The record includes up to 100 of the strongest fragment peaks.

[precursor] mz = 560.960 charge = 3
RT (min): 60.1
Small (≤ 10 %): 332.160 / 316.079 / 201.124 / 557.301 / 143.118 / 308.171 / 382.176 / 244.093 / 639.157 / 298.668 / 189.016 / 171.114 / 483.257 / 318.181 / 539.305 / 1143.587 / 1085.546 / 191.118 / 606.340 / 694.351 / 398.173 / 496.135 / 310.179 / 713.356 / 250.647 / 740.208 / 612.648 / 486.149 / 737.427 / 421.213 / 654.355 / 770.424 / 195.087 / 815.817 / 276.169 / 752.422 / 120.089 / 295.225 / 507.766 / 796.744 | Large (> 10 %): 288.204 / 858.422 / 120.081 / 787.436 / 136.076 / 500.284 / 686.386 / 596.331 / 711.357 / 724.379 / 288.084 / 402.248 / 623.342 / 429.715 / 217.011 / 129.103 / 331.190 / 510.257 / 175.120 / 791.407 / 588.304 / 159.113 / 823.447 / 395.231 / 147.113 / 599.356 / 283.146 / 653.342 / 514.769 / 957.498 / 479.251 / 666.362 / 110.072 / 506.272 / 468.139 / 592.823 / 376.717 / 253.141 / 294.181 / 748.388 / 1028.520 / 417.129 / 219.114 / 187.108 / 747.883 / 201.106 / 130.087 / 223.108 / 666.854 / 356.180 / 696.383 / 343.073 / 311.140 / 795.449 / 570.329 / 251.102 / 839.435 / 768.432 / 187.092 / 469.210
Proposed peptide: RVSYFAVFDGHGGIR
Estimated probability: 0.99
Modified residues: none
Molecular formula: C77H113N23O20
Bonds covered: 11 of 14
Precursor neutral mass: 1679.858 Da
Order taken from the database: R1-V2, S3-Y4
Peak labels: 110.07 = imm H, 120.08 = imm F, 136.08 = imm Y, 143.12 = internal AV-CO, 159.11 = internal VS-CO, 171.11 = internal AV, 175.12 = y1, 187.11 = internal VS, 191.12 = internal FA-CO, 195.09 = internal GH, 219.11 = internal FA, 223.11 = internal SY-CO, 251.10 = internal SY, 283.15 = internal YF-CO, 288.20 = y2, 298.67 = y6^2, 311.14 = internal YF, 318.18 = internal FAV, 356.18 = y7^2, 382.18 = internal YFA, 398.17 = internal SYF, 402.25 = y4, 429.72 = y8^2, 469.21 = internal SYFA, 479.25 = y9^2, 506.27 = b4, 514.77 = y10^2, 539.31 = y5, 588.30 = y11^2, 596.33 = y6, 653.34 = b5, 696.38 = a6, 711.36 = y7, 713.36 = y13^2, 724.38 = b6, 795.45 = a7, 823.45 = b7, 858.42 = y8, 957.50 = y9, 1028.52 = y10, 1085.55 = b9

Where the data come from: Taxon: Homo sapiens. Acquired with HCD fragmentation.